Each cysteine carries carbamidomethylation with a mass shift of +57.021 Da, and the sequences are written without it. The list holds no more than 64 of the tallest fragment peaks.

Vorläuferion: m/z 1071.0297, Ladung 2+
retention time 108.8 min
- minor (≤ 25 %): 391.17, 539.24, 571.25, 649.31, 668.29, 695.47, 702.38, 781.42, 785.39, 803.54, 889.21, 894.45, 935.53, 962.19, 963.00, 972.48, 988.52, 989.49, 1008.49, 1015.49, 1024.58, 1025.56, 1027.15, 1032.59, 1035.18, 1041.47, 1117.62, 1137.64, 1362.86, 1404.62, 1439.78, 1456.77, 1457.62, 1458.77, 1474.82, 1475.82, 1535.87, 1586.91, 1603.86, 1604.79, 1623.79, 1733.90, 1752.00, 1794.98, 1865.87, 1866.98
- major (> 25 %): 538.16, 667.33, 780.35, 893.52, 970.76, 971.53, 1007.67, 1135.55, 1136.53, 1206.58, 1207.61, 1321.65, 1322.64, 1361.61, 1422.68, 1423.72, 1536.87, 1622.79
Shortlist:
#1 SLFGNSLTDAAGNLLEFDEK - fairly high
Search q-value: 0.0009 | Species: Mesomycoplasma hyopneumoniae | Neutral mass: 2140.045 Da | Residues the ladder does not order: S1-N5, A11-N13, E19-K20
Ion assignments: y3 = 391.17; y4 = 538.16; y5 = 667.33; y6 = 780.35; y7 = 893.52; y10 = 1135.55; y11 = 1206.58; y12 = 1321.65; y13 = 1422.68; y14 = 1535.87; y15 = 1622.79; b9 = 935.53; b14 = 1361.61; b15 = 1474.82; b16 = 1603.86; b18 = 1865.87; y5-H2O = 649.31; y13-H2O = 1404.62; y15-H2O = 1604.79; b7-NH3 = 702.38; b10-H2O = 988.52; b15-H2O = 1456.77; b17-NH3 = 1733.90; y10-H2O or b12-NH3 = 1117.62; y4+i = 539.24; y5+i = 668.29; y6+i = 781.42; y7+i = 894.45; y10+i = 1136.53; y11+i = 1207.61; y12+i = 1322.64; y13+i = 1423.72; b15+i = 1475.82; y15+i = 1623.79; b18+i = 1866.98

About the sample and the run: The study covers Mesomycoplasma hyopneumoniae 232 and Mycoplasma feriruminatoris. The sample: strain: 232; material: cells; medium: Hayflick medium without glucose with 0.5% sodium pyruvate; time: 48 h growth. Proteolysis was carried out with trypsin. Spectra from LTQ Orbitrap Velos, fragmentation method CID. Fragment masses are of low resolution, good to about 0.5 m/z.